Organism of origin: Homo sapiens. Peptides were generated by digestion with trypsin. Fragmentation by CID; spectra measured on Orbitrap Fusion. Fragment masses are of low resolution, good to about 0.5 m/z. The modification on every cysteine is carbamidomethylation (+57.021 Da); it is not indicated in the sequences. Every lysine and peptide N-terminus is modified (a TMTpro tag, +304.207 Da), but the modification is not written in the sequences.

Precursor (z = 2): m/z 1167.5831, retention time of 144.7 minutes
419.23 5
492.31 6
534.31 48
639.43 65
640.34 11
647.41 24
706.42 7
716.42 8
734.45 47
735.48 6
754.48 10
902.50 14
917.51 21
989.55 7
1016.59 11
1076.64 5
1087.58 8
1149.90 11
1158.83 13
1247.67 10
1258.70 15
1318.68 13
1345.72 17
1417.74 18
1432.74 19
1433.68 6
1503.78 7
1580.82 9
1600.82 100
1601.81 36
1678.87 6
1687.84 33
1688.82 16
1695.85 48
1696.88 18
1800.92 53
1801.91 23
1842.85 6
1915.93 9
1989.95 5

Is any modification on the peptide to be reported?
No modification to report.

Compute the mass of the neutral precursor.
2333.152 Da. Working: subtract the proton mass 1.00728 from the m/z, then multiply by 2.

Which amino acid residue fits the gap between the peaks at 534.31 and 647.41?
A residue mass of 113.08, that of leucine or isoleucine (L/I), matches the observed gap of 113.10.

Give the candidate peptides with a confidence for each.
1. NDLSPASSGNAVYDFFIGR (confident, 99%)

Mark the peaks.
419.23 -> b1, 492.31 -> y4, 534.31 -> b2, 639.43 -> y5, 640.34 -> y5 13C, 647.41 -> b3, 706.42 -> a4, 716.42 -> b4-H2O, 734.45 -> b4, 735.48 -> b4 13C, 754.48 -> y6, 902.50 -> b6, 917.51 -> y7, 989.55 -> b7, 1016.59 -> y8, 1076.64 -> b8, 1087.58 -> y9, 1158.83 -> prec-H2O 2+, 1247.67 -> b10, 1258.70 -> y11, 1318.68 -> b11, 1345.72 -> y12, 1417.74 -> b12, 1432.74 -> y13, 1433.68 -> y13 13C, 1503.78 -> y14, 1580.82 -> b13, 1600.82 -> y15, 1601.81 -> y15 13C, 1678.87 -> b14-NH3, 1687.84 -> y16, 1688.82 -> y16 13C, 1695.85 -> b14, 1696.88 -> b14 13C, 1800.92 -> y17, 1801.91 -> y17 13C, 1842.85 -> b15, 1915.93 -> y18, 1989.95 -> b16

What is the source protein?
Delta(14)-sterol reductase LBR (LBR, Q14739), residues 354 to 372.

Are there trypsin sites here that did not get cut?
The peptide contains none.

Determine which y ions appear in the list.
y4, y5, y6, y7, y8, y9, y11, y12, y13, y14, y15, y16, y17 and y18.